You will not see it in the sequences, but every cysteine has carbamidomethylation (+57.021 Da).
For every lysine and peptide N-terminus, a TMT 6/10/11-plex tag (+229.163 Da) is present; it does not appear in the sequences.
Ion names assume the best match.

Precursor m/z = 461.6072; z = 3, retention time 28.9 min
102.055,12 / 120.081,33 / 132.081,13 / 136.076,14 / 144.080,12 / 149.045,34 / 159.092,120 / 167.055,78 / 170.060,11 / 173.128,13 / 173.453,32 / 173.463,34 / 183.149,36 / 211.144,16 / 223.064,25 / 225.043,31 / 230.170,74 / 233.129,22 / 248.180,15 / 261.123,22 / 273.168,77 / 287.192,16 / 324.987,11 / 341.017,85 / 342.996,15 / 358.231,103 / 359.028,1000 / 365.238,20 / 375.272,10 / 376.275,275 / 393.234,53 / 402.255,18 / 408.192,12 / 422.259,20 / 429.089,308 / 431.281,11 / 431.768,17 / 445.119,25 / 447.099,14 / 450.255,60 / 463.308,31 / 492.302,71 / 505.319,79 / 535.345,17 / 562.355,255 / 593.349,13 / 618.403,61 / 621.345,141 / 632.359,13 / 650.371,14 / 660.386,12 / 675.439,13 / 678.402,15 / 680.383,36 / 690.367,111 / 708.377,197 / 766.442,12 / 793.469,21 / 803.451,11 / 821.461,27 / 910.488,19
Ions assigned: 376.275 [y1]; 562.355 [y2]; 675.439 [y3]; 393.234 [b1]; 492.302 [b2]; 621.345 [b3]; 708.377 [b4]; 821.461 [b5]; 273.168 [y2-NH3++]; 690.367 [b4-H2O]; 803.451 [b5-H2O]; 365.238 [a1]; 593.349 [a3]; 680.383 [a4]; 793.469 [a5]; 102.055 [imm. E]; 136.076 [imm. Y]; 159.092 [imm. W]; 230.170 [cleaved tag]
Sequence: YVESLWK (prob. 0.99)
Elemental formula: C61[13C]8H105N11[15N]2O16; Error: -1.0 ppm; Bonds covered: 6 of 6; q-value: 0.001; Protein match: Cytosolic phospholipase A2 (PLA2G4A, P47712); Organism: Homo sapiens; Neutral mass: 1381.800 Da

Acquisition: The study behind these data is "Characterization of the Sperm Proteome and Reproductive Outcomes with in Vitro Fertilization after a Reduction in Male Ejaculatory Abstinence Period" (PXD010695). The sample material stems from Homo sapiens. The sample: material: sperm from semen; clinical group: normal. The enzyme used for digestion was trypsin. The instrument was Orbitrap Fusion, and the fragmentation method was HCD.